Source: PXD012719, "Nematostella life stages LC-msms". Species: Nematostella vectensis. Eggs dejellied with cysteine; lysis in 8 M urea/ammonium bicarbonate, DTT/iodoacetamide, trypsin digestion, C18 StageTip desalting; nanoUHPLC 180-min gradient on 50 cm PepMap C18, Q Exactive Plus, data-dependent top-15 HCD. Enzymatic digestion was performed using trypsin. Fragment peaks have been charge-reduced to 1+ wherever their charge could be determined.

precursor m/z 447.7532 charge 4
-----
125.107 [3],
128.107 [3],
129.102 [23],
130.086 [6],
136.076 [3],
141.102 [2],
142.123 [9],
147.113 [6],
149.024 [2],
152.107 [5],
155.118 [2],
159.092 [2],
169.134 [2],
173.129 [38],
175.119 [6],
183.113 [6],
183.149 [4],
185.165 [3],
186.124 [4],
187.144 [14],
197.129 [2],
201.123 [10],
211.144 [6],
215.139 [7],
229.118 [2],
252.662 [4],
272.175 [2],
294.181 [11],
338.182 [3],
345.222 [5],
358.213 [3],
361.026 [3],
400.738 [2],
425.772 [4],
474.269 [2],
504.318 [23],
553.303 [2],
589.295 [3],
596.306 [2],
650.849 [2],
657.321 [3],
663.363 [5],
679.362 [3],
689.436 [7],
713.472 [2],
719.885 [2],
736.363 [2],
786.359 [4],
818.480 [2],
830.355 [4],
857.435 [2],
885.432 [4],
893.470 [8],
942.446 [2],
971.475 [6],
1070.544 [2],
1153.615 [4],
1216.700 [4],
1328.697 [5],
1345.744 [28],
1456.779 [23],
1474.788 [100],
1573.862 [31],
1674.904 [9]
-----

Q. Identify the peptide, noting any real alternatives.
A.
1) LTVEERELEGKPLFK, almost certain, 99%

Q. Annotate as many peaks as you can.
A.
129.102: y1-H2O
130.086: y1-NH3
147.113: y1
173.129: internal-TV-CO
183.113: internal-TV-H2O
183.149: internal-PL-CO
186.124: internal-GK
187.144: a2
197.129: b2-H2O
201.123: internal-TV
211.144: internal-PL
215.139: b2
229.118: internal-VE
252.662: y4^2
294.181: y2
345.222: y6^2
358.213: internal-PLF
400.738: y7-H2O^2
504.318: y4
689.436: y6
818.480: y7
857.435: b7
1216.700: y10
1345.744: y11
1456.779: y12-H2O
1474.788: y12
1573.862: y13
1674.904: y14

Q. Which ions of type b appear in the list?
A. b2 and b7.

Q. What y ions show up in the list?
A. y1, y2, y4, y6, y7, y10, y11, y12, y13 and y14.

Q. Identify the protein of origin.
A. Tr-type G domain-containing protein (NEMVEDRAFT_v1g162182, A7RSB9), residues 295 to 309.